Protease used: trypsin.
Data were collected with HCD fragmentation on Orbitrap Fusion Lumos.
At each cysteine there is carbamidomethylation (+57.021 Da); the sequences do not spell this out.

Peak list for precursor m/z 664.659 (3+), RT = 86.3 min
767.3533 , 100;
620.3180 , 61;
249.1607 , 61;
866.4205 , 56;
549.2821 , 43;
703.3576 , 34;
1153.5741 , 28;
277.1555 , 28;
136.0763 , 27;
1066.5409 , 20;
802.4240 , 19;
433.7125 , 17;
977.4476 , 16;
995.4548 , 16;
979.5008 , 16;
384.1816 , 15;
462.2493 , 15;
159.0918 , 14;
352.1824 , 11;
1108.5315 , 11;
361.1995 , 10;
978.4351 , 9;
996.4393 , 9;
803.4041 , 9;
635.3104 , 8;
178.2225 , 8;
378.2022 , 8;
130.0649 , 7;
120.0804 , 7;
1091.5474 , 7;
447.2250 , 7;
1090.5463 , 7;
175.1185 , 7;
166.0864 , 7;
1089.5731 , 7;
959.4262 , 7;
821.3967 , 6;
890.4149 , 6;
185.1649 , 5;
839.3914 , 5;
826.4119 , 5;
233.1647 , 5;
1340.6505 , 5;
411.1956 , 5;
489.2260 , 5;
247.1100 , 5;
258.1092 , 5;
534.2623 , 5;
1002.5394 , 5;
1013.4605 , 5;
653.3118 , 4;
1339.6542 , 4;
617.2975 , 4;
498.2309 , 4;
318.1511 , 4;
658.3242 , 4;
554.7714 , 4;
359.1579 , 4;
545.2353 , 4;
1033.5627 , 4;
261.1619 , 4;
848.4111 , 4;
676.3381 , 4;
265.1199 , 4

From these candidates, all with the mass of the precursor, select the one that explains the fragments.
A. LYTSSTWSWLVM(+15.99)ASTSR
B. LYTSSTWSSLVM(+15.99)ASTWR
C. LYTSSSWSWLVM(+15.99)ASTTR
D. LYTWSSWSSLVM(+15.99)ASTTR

Answer: B, LYTSSTWSSLVM(+15.99)ASTWR. Matches among the b and y ions: 8 for A, 18 for B, 3 for C and 3 for D.

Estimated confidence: 99%
Annotation: 136.0763 -> imm(Y), 159.0918 -> imm(W), 175.1185 -> y1, 247.1100 -> internal VM(+15.99), 249.1607 -> a2, 265.1199 -> internal YT, 277.1555 -> b2, 318.1511 -> internal VM(+15.99)A, 352.1824 -> y6-CH4SO++, 361.1995 -> y2, 378.2022 -> b3, 384.1816 -> y6++, 433.7125 -> y7++, 447.2250 -> b4-H2O, 462.2493 -> y3, 534.2623 -> b5-H2O, 549.2821 -> y4, 620.3180 -> y5, 635.3104 -> b6-H2O, 653.3118 -> b6, 703.3576 -> y6-CH4SO, 767.3533 -> y6, 802.4240 -> y7-CH4SO, 821.3967 -> b7-H2O, 839.3914 -> b7, 848.4111 -> y7-H2O, 866.4205 -> y7, 979.5008 -> y8, 995.4548 -> b9-H2O, 1002.5394 -> y9-CH4SO, 1013.4605 -> b9, 1066.5409 -> y9, 1089.5731 -> y10-CH4SO, 1108.5315 -> b10-H2O, 1153.5741 -> y10, 1339.6542 -> y11, 1340.6505 -> y11 iso1